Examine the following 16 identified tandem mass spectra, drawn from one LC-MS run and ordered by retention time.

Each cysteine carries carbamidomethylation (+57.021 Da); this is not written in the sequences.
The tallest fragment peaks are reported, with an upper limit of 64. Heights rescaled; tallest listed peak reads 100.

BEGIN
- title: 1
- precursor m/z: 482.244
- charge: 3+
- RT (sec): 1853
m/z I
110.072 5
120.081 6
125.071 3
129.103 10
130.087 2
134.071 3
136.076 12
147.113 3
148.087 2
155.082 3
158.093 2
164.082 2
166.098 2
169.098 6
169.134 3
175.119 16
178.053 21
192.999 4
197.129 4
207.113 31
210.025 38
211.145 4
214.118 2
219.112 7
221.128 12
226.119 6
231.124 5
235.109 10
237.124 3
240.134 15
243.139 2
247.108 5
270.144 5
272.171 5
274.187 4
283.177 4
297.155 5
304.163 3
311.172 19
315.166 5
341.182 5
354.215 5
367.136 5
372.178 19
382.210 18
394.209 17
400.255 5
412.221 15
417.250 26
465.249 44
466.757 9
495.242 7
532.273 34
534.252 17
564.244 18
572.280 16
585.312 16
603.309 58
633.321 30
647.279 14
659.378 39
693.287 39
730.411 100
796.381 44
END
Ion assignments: 175.119 = y1 +R | 304.163 = y2 +E | 417.250 = y3 +L | 532.273 = y4 +D | 603.309 = y5 +A | 372.178 = b6++ | 158.093 = y1-NH3 | 221.128 = a2 | 367.136 = internal HND | 110.072 = imm H | 120.081 = imm F
Likeliest peptide: TFKHNDVADLER 0.99

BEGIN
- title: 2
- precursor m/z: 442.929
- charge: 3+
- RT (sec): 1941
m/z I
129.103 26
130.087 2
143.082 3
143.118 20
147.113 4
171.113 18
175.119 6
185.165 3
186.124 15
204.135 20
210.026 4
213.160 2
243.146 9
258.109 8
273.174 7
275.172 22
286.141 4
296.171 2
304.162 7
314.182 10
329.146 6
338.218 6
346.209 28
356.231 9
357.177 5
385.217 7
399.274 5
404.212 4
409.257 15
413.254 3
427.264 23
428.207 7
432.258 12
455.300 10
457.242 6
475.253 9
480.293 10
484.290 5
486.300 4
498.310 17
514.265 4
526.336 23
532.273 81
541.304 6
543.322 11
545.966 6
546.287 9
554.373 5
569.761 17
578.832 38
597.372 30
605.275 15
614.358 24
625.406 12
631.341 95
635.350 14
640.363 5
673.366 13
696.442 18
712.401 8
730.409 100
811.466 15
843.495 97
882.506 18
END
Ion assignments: 147.113 = y1 +K | 204.135 = y2 +G | 275.172 = y3 +A | 346.209 = y4 +A | 475.253 = y5 +E | 532.273 = y6 +G | 631.341 = y7 +V | 730.409 = y8 +V | 843.495 = y9 +L | 486.300 = y10++ +K | 543.322 = y12++ +GG | 614.358 = y14++ +AA | 171.113 = b2 +VA | 484.290 = b6 | 597.372 = b7 +L | 696.442 = b8 +V | 129.103 = y1-H2O | 130.087 = y1-NH3 | 186.124 = y2-H2O | 457.242 = y5-H2O | 514.265 = y6-H2O | 712.401 = y8-H2O | 143.118 = a2 | 143.082 = internal AA | 185.165 = internal LV-CO | 213.160 = internal LV | 243.146 = internal GGK | 258.109 = internal GEA | 286.141 = internal VGE | 314.182 = internal AGGK | 329.146 = internal GEAA | 356.231 = internal GGKL | 357.177 = internal VGEA
Likeliest peptide: VAAGGKLVVGEAAGK 0.99

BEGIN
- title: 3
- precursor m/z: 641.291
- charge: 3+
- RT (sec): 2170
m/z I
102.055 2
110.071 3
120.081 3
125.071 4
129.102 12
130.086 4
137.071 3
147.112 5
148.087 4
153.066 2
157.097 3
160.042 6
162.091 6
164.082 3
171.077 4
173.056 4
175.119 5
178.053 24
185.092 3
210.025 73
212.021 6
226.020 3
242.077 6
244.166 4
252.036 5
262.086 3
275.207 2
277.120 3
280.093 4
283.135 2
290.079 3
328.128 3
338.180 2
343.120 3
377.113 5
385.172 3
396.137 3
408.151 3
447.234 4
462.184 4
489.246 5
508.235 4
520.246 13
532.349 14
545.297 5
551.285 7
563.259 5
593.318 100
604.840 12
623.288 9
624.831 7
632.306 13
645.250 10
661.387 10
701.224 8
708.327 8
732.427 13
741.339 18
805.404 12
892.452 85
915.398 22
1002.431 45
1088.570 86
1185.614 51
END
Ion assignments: 147.112 = y1 +K | 275.207 = y2 +K | 532.349 = y5 +GSL | 661.387 = y6 +E | 732.427 = y7 +A | 892.452 = y8 +C | 1088.570 = y10 +PV | 1185.614 = y11 +P | 593.318 = y11++ | 173.056 = b2 +DG | 129.102 = y1-H2O | 130.086 = y1-NH3 | 242.077 = b3-H2O | 343.120 = b4-H2O | 157.097 = internal SP-CO | 185.092 = internal SP | 262.086 = internal TC | 290.079 = internal CE | 377.113 = internal CES | 102.055 = imm E
Likeliest peptide: DGSTCESPPVCAEGSLKK 0.99

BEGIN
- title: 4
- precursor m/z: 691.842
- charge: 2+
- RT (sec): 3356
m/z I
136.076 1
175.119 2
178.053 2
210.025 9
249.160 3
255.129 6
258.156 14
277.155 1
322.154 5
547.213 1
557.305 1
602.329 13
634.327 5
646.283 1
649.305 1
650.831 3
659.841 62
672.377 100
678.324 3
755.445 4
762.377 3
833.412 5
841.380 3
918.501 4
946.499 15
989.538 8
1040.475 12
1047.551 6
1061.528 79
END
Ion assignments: 175.119 = y1 +R | 322.154 = y2 +M(ox) | 634.327 = y10++ | 762.377 = b6 | 833.412 = b7 +A | 946.499 = b8 +L | 1061.528 = b9 +D | 258.156 = y2-CH4SO | 557.305 = y5-CH4SO | 755.445 = y7-CH4SO | 1047.551 = y9-CH4SO | 602.329 = y10-CH4SO++ | 547.213 = b4-NH3 | 646.283 = b5-NH3 | 918.501 = a8 | 659.841 = prec-CH4SO++ | 136.076 = imm Y
Likeliest peptide: DRYEVVALDM(ox)R 0.99

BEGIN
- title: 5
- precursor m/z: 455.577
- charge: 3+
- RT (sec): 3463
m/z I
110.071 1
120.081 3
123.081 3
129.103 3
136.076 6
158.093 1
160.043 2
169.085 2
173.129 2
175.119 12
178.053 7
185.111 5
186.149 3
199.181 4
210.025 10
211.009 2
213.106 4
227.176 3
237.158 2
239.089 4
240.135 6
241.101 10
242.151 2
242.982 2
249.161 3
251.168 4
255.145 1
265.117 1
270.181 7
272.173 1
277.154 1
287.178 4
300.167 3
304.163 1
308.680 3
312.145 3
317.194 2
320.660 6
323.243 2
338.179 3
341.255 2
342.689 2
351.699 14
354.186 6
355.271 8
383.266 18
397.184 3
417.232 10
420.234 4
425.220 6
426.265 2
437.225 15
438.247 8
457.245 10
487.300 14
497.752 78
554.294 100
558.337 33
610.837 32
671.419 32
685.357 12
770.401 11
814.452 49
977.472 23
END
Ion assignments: 175.119 = y1 +R | 304.163 = y2 +E | 287.178 = y4++ +RL | 351.699 = y5++ +E | 497.752 = y7++ +YE | 554.294 = y8++ +L | 610.837 = y9++ +L | 158.093 = y1-NH3 | 685.357 = y5-NH3 | 342.689 = y5-H2O++ | 977.472 = y7-NH3 | 240.135 = b3-H2O | 199.181 = internal LL-CO | 227.176 = internal LL | 249.161 = internal LY-CO | 277.154 = internal LY | 136.076 = imm Y
Likeliest peptide: GSLLYEERLER 0.99

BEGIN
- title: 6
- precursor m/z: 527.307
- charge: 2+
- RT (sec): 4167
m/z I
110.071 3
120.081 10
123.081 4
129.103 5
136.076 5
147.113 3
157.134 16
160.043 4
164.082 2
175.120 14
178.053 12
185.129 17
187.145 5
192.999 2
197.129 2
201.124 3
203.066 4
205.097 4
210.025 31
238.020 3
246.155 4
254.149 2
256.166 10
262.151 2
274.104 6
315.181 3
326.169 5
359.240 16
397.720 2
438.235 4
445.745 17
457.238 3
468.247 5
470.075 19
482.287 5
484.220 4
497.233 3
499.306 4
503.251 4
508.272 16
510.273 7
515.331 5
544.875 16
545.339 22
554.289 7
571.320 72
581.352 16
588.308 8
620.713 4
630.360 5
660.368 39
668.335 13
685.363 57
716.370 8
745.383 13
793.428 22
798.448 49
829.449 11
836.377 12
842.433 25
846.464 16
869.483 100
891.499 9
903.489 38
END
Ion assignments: 175.120 = y1 +R | 246.155 = y2 +A | 359.240 = y3 +L | 571.320 = y5 +PD | 685.363 = y6 +N | 798.448 = y7 +L | 869.483 = y8 +A | 185.129 = b2 +AL | 256.166 = b3 +A | 457.238 = y4-NH3 | 554.289 = y5-NH3 | 668.335 = y6-NH3 | 157.134 = a2 | 326.169 = internal PDL
Likeliest peptide: ALALNPDLAR 0.99

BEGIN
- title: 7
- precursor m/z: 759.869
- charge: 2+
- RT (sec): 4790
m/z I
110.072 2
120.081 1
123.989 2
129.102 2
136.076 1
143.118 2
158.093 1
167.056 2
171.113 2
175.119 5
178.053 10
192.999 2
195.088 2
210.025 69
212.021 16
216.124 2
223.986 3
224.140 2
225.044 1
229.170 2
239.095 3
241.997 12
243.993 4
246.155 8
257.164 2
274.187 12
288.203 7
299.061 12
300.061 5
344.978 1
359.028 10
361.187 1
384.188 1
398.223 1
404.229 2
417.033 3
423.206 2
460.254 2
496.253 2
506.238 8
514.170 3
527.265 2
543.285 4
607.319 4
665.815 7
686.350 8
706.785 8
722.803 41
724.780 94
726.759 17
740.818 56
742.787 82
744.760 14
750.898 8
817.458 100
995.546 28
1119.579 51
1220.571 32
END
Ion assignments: 175.119 = y1 +R | 246.155 = y2 +A | 361.187 = y3 +D | 460.254 = y4 +V | 607.319 = y5 +F | 817.458 = y7 +PL | 1220.571 = y11 | 171.113 = b2 +AV | 158.093 = y1-NH3 | 665.815 = y12-H2O++ | 143.118 = a2 | 120.081 = imm F
Likeliest peptide: AVQGACDPLFVDAR 0.99

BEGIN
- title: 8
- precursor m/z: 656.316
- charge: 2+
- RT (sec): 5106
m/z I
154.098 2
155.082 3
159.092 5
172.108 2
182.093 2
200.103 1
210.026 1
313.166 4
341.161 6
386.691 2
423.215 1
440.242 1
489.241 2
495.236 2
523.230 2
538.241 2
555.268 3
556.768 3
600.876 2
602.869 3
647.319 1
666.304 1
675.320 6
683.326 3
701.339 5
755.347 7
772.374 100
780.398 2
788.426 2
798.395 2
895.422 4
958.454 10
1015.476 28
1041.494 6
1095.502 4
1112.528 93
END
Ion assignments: 489.241 = y4 | 675.320 = y5 +W | 772.374 = y6 +P | 386.691 = y6++ | 958.454 = y7 +W | 1015.476 = y8 +G | 1112.528 = y9 +P | 556.768 = y9++ | 200.103 = b2 +QA | 755.347 = y6-NH3 | 1095.502 = y9-NH3 | 182.093 = b2-H2O | 523.230 = b5-NH3 | 172.108 = a2 | 155.082 = internal PG | 341.161 = internal PGW | 440.242 = internal PWR | 555.268 = internal PWRD | 683.326 = internal PWRDQ | 780.398 = internal PGWPWR | 159.092 = imm W
Likeliest peptide: QAPGWPWRDQA 0.99

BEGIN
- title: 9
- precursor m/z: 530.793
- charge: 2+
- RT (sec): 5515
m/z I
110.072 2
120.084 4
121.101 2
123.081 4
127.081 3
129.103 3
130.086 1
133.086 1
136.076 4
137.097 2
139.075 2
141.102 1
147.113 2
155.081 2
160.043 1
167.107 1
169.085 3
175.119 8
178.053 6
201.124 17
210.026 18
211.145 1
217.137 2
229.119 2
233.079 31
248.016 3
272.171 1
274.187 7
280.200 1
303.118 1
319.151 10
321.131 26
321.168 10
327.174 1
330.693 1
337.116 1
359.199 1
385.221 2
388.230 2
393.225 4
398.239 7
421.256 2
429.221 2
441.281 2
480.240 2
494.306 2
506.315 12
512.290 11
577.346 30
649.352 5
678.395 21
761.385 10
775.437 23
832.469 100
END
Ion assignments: 175.119 = y1 +R | 393.225 = y3 +AF | 506.315 = y4 +L | 577.346 = y5 +A | 678.395 = y6 +T | 388.230 = y7++ +P | 832.469 = y8 +G | 229.119 = b2 +DI | 330.693 = y6-H2O++ | 201.124 = a2 | 155.081 = internal GP
Likeliest peptide: DIGPTALAFR 0.99

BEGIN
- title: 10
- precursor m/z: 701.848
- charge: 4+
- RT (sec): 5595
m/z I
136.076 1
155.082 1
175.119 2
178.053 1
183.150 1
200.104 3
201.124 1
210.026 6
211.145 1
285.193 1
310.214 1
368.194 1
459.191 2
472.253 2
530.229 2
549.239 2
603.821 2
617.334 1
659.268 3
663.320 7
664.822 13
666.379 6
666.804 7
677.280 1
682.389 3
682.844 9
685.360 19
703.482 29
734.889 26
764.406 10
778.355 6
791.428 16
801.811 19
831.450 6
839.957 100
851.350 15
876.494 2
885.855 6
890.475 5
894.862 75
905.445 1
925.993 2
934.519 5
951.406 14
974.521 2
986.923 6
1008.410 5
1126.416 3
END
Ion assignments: 175.119 = y1 +R | 666.379 = y5 | 603.821 = y10++ | 685.360 = y11++ +Y | 734.889 = y12++ +V | 791.428 = y13++ +L | 839.957 = y14++ +P | 890.475 = y15++ +T | 925.993 = y16++ +A | 677.280 = b6 | 831.450 = y14-NH3++ | 459.191 = b4-H2O | 530.229 = b5-H2O | 659.268 = b6-H2O | 1008.410 = b9-NH3 | 201.124 = a2 | 183.150 = internal PL-CO | 211.145 = internal PL | 310.214 = internal PLV | 136.076 = imm Y
Likeliest peptide: EVTM(ox)AEYNATPLVYLQSPDRHPTR 0.90

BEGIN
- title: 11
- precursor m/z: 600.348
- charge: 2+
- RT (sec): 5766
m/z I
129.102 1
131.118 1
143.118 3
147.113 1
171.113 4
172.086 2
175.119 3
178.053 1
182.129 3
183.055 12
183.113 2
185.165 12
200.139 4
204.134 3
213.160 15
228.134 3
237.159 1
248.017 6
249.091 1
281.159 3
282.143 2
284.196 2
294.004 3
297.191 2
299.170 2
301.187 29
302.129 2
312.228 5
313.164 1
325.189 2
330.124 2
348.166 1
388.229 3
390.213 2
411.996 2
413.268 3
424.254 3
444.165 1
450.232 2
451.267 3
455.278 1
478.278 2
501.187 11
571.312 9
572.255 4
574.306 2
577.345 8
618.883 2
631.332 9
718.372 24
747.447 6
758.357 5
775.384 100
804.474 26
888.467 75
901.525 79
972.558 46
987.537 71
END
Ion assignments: 175.119 = y1 +R | 388.229 = y4 +AAA | 574.306 = y5 +W | 631.332 = y6 +G | 775.384 = y8 +GS | 888.467 = y9 +L | 987.537 = y10 +V | 213.160 = b2 +LV | 312.228 = b3 +V | 758.357 = y8-NH3 | 185.165 = a2 | 143.118 = internal LG-CO | 171.113 = internal LG
Likeliest peptide: LVVLGSGWAAAR 0.99

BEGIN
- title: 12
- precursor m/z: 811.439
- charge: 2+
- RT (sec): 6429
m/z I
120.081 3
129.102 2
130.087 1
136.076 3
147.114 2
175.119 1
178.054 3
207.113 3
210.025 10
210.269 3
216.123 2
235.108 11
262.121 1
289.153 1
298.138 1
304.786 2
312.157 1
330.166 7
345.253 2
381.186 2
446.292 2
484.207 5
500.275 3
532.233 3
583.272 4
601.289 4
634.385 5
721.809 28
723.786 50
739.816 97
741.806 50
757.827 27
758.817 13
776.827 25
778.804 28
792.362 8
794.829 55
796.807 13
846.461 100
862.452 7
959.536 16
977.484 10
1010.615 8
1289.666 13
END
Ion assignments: 147.114 = y1 +K | 345.253 = y3 +VV | 446.292 = y4 +T | 634.385 = y6 +ST | 846.461 = y8 +PD | 959.536 = y9 +L | 235.108 = b2 +YA | 129.102 = y1-H2O | 130.087 = y1-NH3 | 532.233 = b5-H2O | 207.113 = a2 | 312.157 = internal SEL-H2O | 330.166 = internal SEL | 601.289 = internal PDSTTV | 136.076 = imm Y
Likeliest peptide: YAVSELLPDSTTVVK 0.99

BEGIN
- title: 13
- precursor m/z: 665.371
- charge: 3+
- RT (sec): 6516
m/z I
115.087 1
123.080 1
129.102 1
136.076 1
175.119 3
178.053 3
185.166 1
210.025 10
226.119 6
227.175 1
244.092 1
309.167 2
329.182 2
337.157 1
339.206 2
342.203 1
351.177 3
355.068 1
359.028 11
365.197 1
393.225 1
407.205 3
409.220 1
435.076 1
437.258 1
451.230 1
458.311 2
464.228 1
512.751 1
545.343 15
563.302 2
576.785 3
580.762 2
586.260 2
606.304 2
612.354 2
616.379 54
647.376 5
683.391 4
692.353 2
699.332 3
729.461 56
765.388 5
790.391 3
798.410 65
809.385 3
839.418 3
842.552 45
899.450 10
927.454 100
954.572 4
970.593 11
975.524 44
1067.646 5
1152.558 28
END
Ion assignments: 175.119 = y1 +R | 458.311 = y4 +GIL | 545.343 = y5 +S | 616.379 = y6 +A | 729.461 = y7 +I | 842.552 = y8 +L | 970.593 = y9 +Q | 1067.646 = y10 +P | 612.354 = b6 | 683.391 = b7 +A | 798.410 = b8 +D | 927.454 = b9 +E | 464.228 = b9++ | 512.751 = b10++ +P | 1152.558 = b11 +Q | 576.785 = b11++ | 185.166 = a2 | 226.119 = internal PQ | 227.175 = internal LI | 329.182 = internal IASG | 339.206 = internal PQL
Likeliest peptide: VLDRGAADEPQLIASGILR 0.99

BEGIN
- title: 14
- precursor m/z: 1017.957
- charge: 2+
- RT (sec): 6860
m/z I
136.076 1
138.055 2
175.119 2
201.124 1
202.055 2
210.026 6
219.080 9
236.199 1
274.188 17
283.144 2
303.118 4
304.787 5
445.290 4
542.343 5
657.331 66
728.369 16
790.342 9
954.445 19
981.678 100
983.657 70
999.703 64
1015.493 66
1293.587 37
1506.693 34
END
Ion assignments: 175.119 = y1 +R | 274.188 = y2 +V | 657.331 = y7 | 728.369 = y8 +A | 1015.493 = y10 +TW | 1293.587 = y12 +YD | 1506.693 = y15 +GGV | 219.080 = b2 +AM(ox) | 136.076 = imm Y
Likeliest peptide: AM(ox)YFGGVYDTWAPGGGDVR 0.90

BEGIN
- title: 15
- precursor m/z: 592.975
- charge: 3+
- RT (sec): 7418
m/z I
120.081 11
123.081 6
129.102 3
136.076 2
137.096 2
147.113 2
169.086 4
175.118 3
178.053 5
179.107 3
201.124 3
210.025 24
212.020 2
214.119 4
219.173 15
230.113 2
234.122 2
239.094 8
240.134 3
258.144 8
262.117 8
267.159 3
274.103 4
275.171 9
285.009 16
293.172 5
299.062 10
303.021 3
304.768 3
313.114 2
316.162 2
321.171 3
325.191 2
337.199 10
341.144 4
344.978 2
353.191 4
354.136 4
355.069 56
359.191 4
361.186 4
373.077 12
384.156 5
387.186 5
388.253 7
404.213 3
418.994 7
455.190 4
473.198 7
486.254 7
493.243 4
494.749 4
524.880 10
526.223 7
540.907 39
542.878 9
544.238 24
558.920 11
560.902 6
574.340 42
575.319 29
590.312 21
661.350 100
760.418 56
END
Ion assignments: 147.113 = y1 +K | 275.171 = y2 +Q | 388.253 = y3 +I | 590.312 = y5 +SD | 661.350 = y6 +A | 760.418 = y7 +V | 473.198 = b5 | 544.238 = b6 +A | 129.102 = y1-H2O | 258.144 = y2-NH3 | 486.254 = y4-NH3 | 455.190 = b5-H2O | 526.223 = b6-H2O | 230.113 = internal SAA | 274.103 = internal ASD | 361.186 = internal VNF | 387.186 = internal ASDI | 120.081 = imm F
Likeliest peptide: ADQSAAIVNFVASDIQK 0.99

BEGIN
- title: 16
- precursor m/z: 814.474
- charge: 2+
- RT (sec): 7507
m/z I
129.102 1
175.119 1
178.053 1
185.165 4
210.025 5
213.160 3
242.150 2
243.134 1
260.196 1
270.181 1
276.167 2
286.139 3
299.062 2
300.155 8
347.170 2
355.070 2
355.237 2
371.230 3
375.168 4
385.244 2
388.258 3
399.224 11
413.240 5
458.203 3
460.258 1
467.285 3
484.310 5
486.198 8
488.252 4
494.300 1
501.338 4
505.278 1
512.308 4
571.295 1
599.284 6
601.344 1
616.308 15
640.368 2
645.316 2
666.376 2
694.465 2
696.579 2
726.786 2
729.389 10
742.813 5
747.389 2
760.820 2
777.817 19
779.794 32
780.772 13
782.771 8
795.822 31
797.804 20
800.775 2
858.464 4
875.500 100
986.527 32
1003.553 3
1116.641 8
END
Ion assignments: 260.196 = y2 +LK | 388.258 = y3 +Q | 501.338 = y4 +L | 875.500 = y8 | 1003.553 = y9 +Q | 1116.641 = y10 +L | 213.160 = b2 +IV | 270.181 = b3 +G | 399.224 = b4 +E | 512.308 = b5 +L | 129.102 = y1-H2O | 371.230 = y3-NH3 | 484.310 = y4-NH3 | 858.464 = y8-NH3 | 986.527 = y9-NH3 | 494.300 = b5-H2O | 185.165 = a2 | 242.150 = internal LQ | 243.134 = internal EL | 286.139 = internal VGE | 300.155 = internal GEL | 355.237 = internal LLQ | 375.168 = internal PGGY | 413.240 = internal GELL | 488.252 = internal PGGYL | 616.308 = internal PGGYLQ
Likeliest peptide: IVGELLQPGGYLQLK 0.99

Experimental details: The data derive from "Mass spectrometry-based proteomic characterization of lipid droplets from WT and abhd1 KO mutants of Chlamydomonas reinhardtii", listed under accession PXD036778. The sample analysed here came from Chlamydomonas reinhardtii. Sample details: material: isolated lipid droplets; treatment: nitrogen starvation; genotype: wild type. Protease: trypsin. The spectra were recorded on Q Exactive HF.